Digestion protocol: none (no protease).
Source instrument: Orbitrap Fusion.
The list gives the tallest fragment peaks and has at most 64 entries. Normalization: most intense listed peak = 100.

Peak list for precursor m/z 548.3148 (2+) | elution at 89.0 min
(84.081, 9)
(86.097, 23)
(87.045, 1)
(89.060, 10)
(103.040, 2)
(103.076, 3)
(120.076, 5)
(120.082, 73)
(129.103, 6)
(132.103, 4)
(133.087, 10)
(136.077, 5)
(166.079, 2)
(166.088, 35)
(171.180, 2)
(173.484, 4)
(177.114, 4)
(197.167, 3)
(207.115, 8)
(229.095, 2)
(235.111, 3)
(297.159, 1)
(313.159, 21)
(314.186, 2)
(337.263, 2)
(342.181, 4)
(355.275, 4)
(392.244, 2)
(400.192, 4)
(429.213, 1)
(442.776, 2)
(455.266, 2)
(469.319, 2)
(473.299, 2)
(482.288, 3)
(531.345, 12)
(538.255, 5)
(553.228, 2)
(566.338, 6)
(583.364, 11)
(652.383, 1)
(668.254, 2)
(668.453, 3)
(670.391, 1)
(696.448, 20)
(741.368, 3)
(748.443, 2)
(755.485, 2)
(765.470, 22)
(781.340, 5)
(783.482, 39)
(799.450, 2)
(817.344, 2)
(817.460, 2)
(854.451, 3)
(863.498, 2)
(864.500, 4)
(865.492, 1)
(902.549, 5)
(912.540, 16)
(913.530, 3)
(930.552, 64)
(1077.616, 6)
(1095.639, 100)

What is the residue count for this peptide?
Its length is 10 residues.

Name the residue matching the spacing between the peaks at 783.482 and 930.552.
Gap 147.070: phenylalanine (F), residue mass 147.068.

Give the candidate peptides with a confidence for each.
KLLGGNISFF
ID confidence: very strong, 99%

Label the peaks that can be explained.
p = 1095.639, immonium F = 120.082, b9 = 930.552, b8 = 783.482, y1 = 166.088, immonium L/I = 86.097, b8-H2O = 765.470, y2 = 313.159, b7 = 696.448, b9-H2O = 912.540, b6 = 583.364, immonium K-NH3 = 84.081, int. SF-CO = 207.115, b6-NH3 = 566.338, y3 = 400.192, int. LGGN = 342.181, b3 = 355.275, a7 = 668.453, b9-NH3 = 913.530, int. SF = 235.111, y7 = 741.368, y8 = 854.451, b8^2 = 392.244, a8 = 755.485, int. GGN = 229.095, b5 = 469.319, b3-H2O = 337.263

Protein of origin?
Protein YIPF6 (YIPF6, Q96EC8), residues 139 to 148.